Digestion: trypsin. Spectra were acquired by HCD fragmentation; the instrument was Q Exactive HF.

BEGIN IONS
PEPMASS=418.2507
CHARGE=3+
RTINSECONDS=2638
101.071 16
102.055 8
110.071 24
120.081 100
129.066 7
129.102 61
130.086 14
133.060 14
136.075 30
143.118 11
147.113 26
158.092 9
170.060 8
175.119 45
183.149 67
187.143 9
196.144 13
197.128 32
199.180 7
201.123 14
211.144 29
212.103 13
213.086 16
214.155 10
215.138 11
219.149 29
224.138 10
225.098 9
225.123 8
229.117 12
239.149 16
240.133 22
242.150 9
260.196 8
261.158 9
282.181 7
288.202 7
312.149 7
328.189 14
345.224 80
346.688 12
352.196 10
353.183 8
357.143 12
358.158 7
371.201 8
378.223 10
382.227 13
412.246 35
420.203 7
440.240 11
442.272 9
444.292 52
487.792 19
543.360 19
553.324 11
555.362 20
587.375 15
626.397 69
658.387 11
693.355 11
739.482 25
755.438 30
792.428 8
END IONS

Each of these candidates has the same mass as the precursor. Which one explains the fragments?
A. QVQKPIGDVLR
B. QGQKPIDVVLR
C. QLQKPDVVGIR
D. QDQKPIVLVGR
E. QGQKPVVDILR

Answer: C

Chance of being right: 99%
Annotated peaks: a_1 = 101.071, y_1-NH3 = 158.092, y_1 = 175.119, a_2 = 214.155, b_2-H2O = 224.138, b_2-NH3 = 225.123, b_2 = 242.150, y_2 = 288.202, y_3 = 345.224, b_6-H2O^2 = 346.688, b_3-H2O = 352.196, b_3-NH3 = 353.183, y_7^2 = 378.223, precursor-H2O^3 = 412.246, y_8^2 = 442.272, y_4 = 444.292, y_5 = 543.360, y_6 = 658.387, b_6-NH3 = 693.355, y_7 = 755.438, b_7-NH3 = 792.428